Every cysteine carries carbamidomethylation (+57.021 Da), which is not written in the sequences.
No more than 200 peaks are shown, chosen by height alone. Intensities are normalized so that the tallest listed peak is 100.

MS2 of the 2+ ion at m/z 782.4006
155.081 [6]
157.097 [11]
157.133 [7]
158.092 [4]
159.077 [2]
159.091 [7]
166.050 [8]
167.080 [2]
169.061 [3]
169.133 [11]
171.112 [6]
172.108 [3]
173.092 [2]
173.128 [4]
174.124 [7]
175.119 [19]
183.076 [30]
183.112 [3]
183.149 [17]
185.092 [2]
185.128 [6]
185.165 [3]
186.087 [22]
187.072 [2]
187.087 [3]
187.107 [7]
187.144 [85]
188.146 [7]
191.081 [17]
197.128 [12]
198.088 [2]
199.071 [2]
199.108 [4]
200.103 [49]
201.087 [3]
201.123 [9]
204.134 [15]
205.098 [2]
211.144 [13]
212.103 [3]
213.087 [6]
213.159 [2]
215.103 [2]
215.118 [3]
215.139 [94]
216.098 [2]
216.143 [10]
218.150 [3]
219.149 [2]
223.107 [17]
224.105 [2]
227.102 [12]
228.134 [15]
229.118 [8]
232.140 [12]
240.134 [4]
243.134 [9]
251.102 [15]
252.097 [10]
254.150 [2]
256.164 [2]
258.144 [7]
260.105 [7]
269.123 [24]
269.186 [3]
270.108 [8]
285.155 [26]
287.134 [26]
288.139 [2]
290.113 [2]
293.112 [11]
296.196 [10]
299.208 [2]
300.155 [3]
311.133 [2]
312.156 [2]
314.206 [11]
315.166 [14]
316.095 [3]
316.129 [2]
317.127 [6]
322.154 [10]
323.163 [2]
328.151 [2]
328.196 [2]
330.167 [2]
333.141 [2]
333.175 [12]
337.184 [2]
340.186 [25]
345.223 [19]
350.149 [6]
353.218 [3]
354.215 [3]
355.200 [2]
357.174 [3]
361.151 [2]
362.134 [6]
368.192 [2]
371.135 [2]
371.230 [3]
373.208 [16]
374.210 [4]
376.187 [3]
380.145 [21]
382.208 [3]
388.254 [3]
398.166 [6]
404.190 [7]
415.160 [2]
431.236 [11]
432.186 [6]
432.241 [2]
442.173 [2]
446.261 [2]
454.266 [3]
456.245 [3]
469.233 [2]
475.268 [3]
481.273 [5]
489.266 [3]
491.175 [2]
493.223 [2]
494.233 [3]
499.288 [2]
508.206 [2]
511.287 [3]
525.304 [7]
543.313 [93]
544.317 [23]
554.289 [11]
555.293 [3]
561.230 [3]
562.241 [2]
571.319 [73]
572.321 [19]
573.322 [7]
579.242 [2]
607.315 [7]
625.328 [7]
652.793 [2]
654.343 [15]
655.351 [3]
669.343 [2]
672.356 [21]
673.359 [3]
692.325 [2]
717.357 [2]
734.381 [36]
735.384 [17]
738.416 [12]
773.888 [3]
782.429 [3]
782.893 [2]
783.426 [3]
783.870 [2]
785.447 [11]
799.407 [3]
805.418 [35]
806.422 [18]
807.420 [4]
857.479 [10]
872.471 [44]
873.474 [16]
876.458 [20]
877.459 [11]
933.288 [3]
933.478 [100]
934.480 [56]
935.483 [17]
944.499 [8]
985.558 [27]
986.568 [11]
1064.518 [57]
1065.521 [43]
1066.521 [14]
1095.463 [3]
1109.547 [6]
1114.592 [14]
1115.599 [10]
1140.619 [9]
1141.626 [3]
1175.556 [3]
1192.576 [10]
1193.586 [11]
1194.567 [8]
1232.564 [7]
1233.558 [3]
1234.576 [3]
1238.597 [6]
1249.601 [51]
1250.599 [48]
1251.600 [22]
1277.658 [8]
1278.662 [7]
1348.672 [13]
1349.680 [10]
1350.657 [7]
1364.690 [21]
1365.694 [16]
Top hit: AQSYEISIEPLEGK
ID confidence: 99%
Alternative assignments: -
Calculated mass: 1562.7828 Da | Explained intensity: 28% | Backbone bonds with an ion: 11 of 13 | Protein match: Adenylate/guanylate cyclase (SPO3455, Q5LMV7) | Taxon: Ruegeria pomeroyi
Ions assigned:
y5	543.313
b2	200.103
y8	872.471
b2-NH3	183.076
y9	985.558
b3	287.134
internal IEP	340.186
b3-H2O	269.123
y5+i	544.317
y12	1364.690
internal SYE	380.145
y6	672.356
y12+i	1365.694
y8+i	873.474
y2	204.134
y6-H2O	654.343
y10	1114.592
y3-H2O	315.166
y3	333.175
y9+i	986.568
y7	785.447
y10+i	1115.599
b3-NH3	270.108
y11	1277.658
y11+i	1278.662
y5-H2O	525.304
y2-NH3	187.107
internal SYE-H2O	362.134
b4-H2O	432.186
internal LEG	300.155
y6-H2O+i	655.351
y6+i	673.359
a2	172.108
p-NH3^2	773.888
b5-H2O	561.230
internal EIS	330.167
b5	579.242
internal EIS-H2O	312.156
b6	692.325
y4	446.261
internal QSYE	508.206
b3+i	288.139
Apparently also in the isolation window: TLVGQMGAAYPELGR, 2+, precursor 781.90. Ions: y1 175.119, b2 215.139, y2 232.140, b3 314.206, y3 345.223, b4 371.230, b5 499.288, y5 571.319, y6 734.381, y7 805.418, y8 876.458, y9 933.478, y10 1064.518, y11 1192.576, y12 1249.601, y13 1348.672

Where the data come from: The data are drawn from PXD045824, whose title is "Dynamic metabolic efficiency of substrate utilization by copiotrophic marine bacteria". The study covers Alteromonas macleodii and Ruegeria pomeroyi DSS-3. Sample details: strain: DSS-3; material: cells; medium: acetate. Digest: trypsin. Instrument | Orbitrap Fusion.